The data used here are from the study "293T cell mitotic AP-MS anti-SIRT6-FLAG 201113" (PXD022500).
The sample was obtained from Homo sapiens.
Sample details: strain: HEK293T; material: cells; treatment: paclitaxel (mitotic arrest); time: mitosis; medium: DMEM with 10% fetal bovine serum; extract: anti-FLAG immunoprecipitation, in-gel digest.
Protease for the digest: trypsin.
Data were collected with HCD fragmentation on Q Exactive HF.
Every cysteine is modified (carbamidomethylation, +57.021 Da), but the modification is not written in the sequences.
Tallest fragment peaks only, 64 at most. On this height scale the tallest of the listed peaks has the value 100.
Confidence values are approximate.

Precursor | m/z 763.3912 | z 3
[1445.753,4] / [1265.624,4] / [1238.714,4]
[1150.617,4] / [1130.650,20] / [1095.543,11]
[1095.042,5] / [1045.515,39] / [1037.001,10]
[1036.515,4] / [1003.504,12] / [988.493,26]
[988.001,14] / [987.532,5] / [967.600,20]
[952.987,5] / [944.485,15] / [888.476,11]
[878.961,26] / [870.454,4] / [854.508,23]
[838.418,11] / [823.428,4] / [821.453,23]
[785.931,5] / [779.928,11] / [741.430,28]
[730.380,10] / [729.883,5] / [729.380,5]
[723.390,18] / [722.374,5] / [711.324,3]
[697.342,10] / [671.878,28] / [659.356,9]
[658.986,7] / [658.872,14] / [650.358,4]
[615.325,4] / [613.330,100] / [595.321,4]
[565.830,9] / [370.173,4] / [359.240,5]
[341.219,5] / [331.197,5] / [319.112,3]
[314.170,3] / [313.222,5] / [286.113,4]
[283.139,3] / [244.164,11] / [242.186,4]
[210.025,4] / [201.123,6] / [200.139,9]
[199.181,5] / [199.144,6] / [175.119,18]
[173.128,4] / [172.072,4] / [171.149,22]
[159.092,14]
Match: VVDSMDALDKVVQEREDALR
How sure: 99%
Elemental formula: C95H162N28O35S
Theoretical neutral mass: 2287.1478 Da
Share of listed intensity explained: 35%
Cleavages seen: 11 of 19
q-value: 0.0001
Protein match: Large ribosomal subunit protein uL29m (MRPL47, Q9HD33)
Residues: 135-154
Protein's organism: Homo sapiens
Neutral mass: 2287.152 Da
Residues the ladder does not order: K10-D17, A18-L19
Fragment ions:
171.149,a2
175.119,y1
199.144,b2
314.170,b3
359.240,y3
671.878,y11++
697.342,y18+++
729.380,y12++
729.883,y12++ isotope
785.931,y13++
821.453,y14++
878.961,y15++
944.485,y16++
988.001,y17++
1036.515,y18-H2O++
1037.001,y18-NH3++
1045.515,y18++
1095.042,y19++
1095.543,y19++ isotope